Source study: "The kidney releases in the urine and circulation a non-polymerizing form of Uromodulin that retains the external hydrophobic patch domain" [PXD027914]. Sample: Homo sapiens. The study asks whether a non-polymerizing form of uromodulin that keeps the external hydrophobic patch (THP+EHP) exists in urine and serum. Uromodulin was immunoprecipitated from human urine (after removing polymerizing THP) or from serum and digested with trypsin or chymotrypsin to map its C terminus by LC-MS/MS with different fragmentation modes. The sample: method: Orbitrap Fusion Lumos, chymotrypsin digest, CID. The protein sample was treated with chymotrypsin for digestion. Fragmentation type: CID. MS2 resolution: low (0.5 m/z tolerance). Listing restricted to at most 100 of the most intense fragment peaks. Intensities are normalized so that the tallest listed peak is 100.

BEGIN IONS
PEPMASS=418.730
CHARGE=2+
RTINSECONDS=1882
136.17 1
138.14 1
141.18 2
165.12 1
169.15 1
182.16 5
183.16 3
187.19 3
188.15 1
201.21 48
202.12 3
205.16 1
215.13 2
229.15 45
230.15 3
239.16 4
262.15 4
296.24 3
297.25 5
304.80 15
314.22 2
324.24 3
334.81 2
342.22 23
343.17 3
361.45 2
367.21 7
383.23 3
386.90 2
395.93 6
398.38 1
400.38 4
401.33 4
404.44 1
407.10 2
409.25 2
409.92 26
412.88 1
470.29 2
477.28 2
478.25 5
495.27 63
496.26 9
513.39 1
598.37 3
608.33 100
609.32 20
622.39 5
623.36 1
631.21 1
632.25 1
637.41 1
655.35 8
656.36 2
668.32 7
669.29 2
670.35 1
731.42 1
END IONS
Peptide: DLIQKGY
Estimated probability: 99%
Formula: C38H61N9O12
Calculated monoisotopic mass: 835.4440 Da
Cleavages seen: 5 of 6
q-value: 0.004
Ion assignments:
182.16  y1+ +Y
239.16  y2+ +G
367.21  y3+ +K
495.27  y4+ +Q
608.33  y5+ +I
304.80  y5++
229.15  b2+ +DL
342.22  b3+ +I
470.29  b4+ +Q
598.37  b5+ +K
655.35  b6+ +G
477.28  y4-H2O+
478.25  y4-NH3+
324.24  b3-H2O+
201.21  a2+
314.22  a3+
409.92  prec-H2O++
496.26  y4+ isotope
609.32  y5+ isotope
656.36  b6+ isotope